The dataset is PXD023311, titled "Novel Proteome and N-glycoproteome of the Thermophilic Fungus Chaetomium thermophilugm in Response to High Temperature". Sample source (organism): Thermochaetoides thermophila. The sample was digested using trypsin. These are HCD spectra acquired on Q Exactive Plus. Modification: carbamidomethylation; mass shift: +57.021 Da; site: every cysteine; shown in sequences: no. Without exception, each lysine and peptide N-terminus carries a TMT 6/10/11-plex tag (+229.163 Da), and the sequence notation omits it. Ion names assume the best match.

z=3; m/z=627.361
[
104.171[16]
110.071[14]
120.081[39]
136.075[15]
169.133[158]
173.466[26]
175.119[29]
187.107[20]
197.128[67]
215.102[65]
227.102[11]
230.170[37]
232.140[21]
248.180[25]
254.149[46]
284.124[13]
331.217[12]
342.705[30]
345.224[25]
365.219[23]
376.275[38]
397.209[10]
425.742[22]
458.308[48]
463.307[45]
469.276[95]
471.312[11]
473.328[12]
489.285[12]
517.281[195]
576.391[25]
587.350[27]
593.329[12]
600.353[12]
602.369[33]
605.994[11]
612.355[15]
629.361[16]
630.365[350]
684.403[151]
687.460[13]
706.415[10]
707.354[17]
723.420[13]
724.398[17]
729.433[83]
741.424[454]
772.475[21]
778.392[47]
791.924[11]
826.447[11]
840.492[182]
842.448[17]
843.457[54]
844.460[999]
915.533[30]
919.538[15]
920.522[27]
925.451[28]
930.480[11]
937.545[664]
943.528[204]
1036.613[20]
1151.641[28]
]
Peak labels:
175.119	y1 +R
232.140	y2 +G
345.224	y3 +L
458.308	y4 +L
587.350	y5 +E
684.403	y6 +P
342.705	y6 2+
741.424	y7 +G
840.492	y8 +V
937.545	y9 +P
469.276	y9 2+
1036.613	y10 +V
1151.641	y11 +D
331.217	b1 +T
517.281	b3 +GE
630.365	b4 +I
729.433	b5 +V
844.460	b6 +D
943.528	b7 +V
723.420	y7-H2O
724.398	y7-NH3
919.538	y9-H2O
920.522	y9-NH3
612.355	b4-H2O
826.447	b6-H2O
489.285	a3
602.369	a4
915.533	a7
169.133	VP-CO internal
187.107	VD-CO internal
197.128	VP internal
215.102	VD internal
227.102	PE internal
254.149	PVG internal
284.124	GPE internal
397.209	GPEL internal
593.329	PVGPEL internal
230.170	whole tag
Peptide call: TGEIVDVPVGPELLGR, 0.99
Mods: only the fixed ones; Chemical formula: C81[13C]4H143N20[15N]O26; Calculated mass: 1879.0618 Da; Backbone bonds with an ion: 14 of 15; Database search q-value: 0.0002; From protein: ATP synthase subunit alpha (CTHT_0073120, G0SHR7); Observed mass: 1879.061 Da; Stretches of unproven order: G2-E3